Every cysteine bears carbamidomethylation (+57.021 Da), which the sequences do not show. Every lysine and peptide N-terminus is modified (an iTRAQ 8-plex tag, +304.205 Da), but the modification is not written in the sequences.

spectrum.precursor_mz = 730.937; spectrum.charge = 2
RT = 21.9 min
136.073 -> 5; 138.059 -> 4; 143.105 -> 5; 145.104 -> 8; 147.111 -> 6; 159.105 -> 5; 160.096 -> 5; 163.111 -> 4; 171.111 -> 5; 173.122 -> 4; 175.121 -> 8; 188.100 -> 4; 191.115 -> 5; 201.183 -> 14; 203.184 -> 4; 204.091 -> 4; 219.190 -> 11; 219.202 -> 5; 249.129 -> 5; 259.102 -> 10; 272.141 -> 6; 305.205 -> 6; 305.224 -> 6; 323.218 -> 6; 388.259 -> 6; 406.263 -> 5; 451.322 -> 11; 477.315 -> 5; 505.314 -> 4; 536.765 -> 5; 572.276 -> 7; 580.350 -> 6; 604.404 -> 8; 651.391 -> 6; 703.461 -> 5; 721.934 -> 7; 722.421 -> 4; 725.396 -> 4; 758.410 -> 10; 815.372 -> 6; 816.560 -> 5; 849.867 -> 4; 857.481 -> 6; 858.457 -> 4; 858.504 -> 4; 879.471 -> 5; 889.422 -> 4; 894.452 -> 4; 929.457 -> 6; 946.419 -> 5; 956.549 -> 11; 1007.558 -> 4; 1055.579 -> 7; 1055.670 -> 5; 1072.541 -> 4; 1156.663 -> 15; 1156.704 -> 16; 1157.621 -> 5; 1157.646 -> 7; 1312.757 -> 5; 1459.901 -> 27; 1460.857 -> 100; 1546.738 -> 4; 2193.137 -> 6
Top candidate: TVVVLVQENR
Est. probability: 0.90
Modified residues: only the fixed ones
Chemical formula: C57[13C]7H113N18[15N]O19
Monoisotopic mass: 1459.8665 Da
Backbone bonds with an ion: 6 of 9
Neutral mass: 1459.859 Da
Order not shown by the fragments: V6-N9
Matched peaks:
y8	956.55
y6	758.41
y1	175.12
b3	604.40
prec-H2O^2+	721.93
y7	857.48
b1	406.26
b4	703.46
b5	816.56
prec-NH3^2+	722.42

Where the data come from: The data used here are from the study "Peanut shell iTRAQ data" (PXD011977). In terms of species, the sample is from Arachis hypogaea. Recorded for this sample: run type: fraction series; material: shell; extract: high-pH reversed-phase peptide fraction; itraq channels: mixed treatment conditions. Proteins were digested with trypsin. The measurements were made on TripleTOF 5600.